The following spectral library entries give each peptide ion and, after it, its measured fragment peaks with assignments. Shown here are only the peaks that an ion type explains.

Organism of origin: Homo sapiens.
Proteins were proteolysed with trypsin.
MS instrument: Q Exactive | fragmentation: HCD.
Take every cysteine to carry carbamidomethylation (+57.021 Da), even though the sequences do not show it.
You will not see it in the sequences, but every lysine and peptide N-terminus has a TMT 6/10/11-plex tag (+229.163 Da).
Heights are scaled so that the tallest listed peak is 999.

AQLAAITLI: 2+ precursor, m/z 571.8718
187.144 178 IT-CO internal
197.128 90 IT-H2O internal
215.139 77 IT internal
227.175 12 y2-H2O
230.171 119 whole tag
245.186 80 y2
268.165 88 AIT-H2O internal
286.176 13 AIT internal
301.207 82 b1
429.266 265 b2
514.356 83 a3
542.350 400 b3
585.393 50 a4
613.388 771 b4
656.430 53 a5
684.425 999 b5
797.508 205 b6
880.544 254 b7-H2O
898.556 26 b7
Conf.: almost certain, 99%

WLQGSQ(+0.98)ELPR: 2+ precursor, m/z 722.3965
158.092 85 y1-NH3
175.119 249 y1
230.170 999 whole tag
255.145 337 y2-NH3
259.093 46 Q(+0.98)E internal
272.171 252 y2
368.229 40 y3-NH3
385.256 238 y3
388.254 188 a1
416.249 363 b1
501.339 31 a2
514.298 148 y4
529.333 198 b2
657.392 155 b3
713.386 41 prec-H2O++
713.878 35 prec-NH3++
714.415 72 b4
730.373 40 y6
773.451 32 a5
783.435 40 b5-H2O
787.394 163 y7
801.446 111 b5
897.442 36 y8-H2O
898.428 63 y8-NH3
902.492 78 a6
912.473 46 b6-H2O
915.454 130 y8
930.488 252 b6
1028.538 282 y9
1031.535 82 a7
1059.531 292 b7
1172.613 74 b8
Conf.: almost certain, 99%